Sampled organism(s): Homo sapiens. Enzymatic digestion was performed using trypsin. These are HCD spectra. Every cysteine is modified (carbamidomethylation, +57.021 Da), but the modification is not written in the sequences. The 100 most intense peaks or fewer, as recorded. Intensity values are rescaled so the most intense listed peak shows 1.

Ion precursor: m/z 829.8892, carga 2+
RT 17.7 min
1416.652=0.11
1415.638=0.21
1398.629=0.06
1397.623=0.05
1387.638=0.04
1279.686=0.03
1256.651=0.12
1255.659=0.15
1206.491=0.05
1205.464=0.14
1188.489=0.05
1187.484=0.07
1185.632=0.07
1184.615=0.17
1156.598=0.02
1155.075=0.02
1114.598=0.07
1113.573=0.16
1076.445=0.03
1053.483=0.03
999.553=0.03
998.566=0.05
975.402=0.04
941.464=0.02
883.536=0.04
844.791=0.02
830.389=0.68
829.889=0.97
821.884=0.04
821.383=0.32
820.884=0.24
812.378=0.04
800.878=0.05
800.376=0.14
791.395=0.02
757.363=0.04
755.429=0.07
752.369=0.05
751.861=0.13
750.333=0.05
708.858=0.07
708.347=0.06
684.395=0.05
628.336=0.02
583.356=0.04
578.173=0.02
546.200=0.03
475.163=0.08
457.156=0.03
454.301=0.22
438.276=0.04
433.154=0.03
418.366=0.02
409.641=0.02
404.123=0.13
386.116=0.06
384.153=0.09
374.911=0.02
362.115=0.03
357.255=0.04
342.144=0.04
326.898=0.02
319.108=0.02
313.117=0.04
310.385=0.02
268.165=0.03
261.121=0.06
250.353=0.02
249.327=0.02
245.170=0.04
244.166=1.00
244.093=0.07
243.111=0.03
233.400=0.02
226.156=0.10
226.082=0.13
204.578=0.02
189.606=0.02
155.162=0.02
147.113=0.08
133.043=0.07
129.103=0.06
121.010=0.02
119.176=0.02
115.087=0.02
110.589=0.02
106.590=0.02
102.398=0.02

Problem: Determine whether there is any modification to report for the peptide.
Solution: The answer is yes: acetylation on the N-terminus.

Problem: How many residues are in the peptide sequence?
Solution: The peptide has 15 residues.

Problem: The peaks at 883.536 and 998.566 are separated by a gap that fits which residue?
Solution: The separation is 115.030, consistent with aspartate (D) at residue mass 115.027.

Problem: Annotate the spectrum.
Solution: y1+ +K 147.11, y2+ +P 244.17, y3+ +L 357.26, y4+ +P 454.30, y5+ +E 583.36, y6+ +T 684.40, y7+ +A 755.43, y8+ +K 883.54, y9+ +D 998.57, y10+ +D 1113.57, y11+ +A 1184.62, y12+ +A 1255.66, y12++ 628.34, y13++ +C 708.35, y14++ +S 751.86, b2+ +(ac)-NS 244.09, b3+ +C 404.12, b4+ +A 475.16, b5+ +A 546.20, b9+ 975.40, b10+ +T 1076.45, b11+ +E 1205.46, b13+ +PL 1415.64, y1-H2O+ 129.10, y2-H2O+ 226.16, y13-NH3+ 1398.63, b2-H2O+ 226.08, b3-H2O+ 386.12, b4-H2O+ 457.16, b11-H2O+ 1187.48, b13-H2O+ 1397.62, p-H2O++ 820.88, p-NH3++ 821.38, p++ 829.89, int SCA 319.11, imm(C(cam)) 133.04, y2+ iso1 245.17, y14++ iso1 752.37, p-NH3++ iso1 821.88, p++ iso1 830.39, b11-H2O+ iso1 1188.49, b13+ iso1 1416.65

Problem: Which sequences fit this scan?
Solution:
* (ac)-NSCAADDKATEPLPK [99%]

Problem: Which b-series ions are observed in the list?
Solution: b2, b3, b4, b5, b9, b10, b11 and b13.

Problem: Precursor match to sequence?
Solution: The calculated value is m/z 829.8882, and the resulting error is +1.3 ppm.

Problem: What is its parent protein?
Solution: Glycine amidinotransferase, mitochondrial (GATM, P50440), residues 48 to 62.